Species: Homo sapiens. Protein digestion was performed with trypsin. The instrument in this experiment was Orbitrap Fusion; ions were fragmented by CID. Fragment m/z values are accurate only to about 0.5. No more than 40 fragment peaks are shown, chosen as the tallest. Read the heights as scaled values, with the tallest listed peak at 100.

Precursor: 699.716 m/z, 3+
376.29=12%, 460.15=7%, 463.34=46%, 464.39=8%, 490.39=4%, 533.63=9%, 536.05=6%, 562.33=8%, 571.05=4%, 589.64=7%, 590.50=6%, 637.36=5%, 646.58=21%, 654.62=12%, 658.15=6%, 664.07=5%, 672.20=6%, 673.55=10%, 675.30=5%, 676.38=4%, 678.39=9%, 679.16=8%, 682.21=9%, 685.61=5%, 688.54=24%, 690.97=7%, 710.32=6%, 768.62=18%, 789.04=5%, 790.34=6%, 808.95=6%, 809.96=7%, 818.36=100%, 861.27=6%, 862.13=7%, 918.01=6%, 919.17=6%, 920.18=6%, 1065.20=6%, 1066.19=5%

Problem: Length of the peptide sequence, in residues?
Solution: 14 residues in total.

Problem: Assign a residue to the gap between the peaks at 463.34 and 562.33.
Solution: A gap of 98.99 fits valine (V), residue mass 99.07.

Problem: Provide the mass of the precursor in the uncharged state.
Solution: Multiplying (m/z − 1.00728) by 3 gives a neutral mass of 2096.126 Da.

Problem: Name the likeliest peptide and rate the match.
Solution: (+229.16)-ELEM(+15.99)IGFIENNVSK(+229.16)
Certainty: 99%

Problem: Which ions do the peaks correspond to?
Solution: 818.36 is b12++, 463.34 is y2, 768.62 is b11++, 376.29 is y1, 654.62 is b9++, 533.63 is b7++, 464.39 is y2 13C, 562.33 is y3, 790.34 is y5, 675.30 is y10++